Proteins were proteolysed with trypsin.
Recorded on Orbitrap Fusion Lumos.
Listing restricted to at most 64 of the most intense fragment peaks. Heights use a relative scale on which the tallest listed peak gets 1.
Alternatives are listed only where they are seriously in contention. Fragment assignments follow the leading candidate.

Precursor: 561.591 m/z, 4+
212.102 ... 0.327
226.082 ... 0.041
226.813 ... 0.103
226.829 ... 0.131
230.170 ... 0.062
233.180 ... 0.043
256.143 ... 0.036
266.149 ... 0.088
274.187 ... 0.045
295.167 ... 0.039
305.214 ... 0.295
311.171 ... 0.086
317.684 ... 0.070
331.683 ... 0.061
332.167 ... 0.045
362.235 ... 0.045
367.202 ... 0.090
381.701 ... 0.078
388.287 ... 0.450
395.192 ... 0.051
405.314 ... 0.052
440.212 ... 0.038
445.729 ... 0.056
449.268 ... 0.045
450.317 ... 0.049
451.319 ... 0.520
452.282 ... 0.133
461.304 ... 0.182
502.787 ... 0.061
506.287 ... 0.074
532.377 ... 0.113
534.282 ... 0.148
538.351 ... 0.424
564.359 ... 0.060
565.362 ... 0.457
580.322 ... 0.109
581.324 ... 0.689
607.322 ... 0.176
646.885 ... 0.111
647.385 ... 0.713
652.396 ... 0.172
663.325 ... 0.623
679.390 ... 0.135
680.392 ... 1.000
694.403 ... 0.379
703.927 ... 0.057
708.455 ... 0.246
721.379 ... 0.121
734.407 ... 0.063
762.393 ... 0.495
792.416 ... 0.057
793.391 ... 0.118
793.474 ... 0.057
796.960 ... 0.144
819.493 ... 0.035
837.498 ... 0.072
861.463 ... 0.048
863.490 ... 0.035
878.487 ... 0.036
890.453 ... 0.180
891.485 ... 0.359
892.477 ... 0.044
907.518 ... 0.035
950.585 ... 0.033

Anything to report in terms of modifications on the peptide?
Yes - a TMTpro tag on the N-terminus, a TMTpro tag on K7 and a TMTpro tag on K13.

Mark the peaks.
451.319 y1, 538.351 y2, 708.455 y4, 837.498 y5, 950.585 y6, 362.235 b1, 534.282 b3, 663.325 b4, 762.393 b5, 861.463 b6, 647.385 b7++, 703.927 b8++, 796.960 b10++, 819.493 y5-H2O, 506.287 a3, 305.214 tag ion

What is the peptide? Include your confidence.
(tmtpro)-GGDEVVK(tmtpro)LEGLSK(tmtpro)
Confidence: 99%
Likely co-fragmented peptide: (tmtpro)-FEVPNVENK(tmtpro) (3+), giving 565.362 y2, 581.324 b2, 680.392 b3, 694.403 y3, 793.474 y4, 891.485 b5, 907.518 y5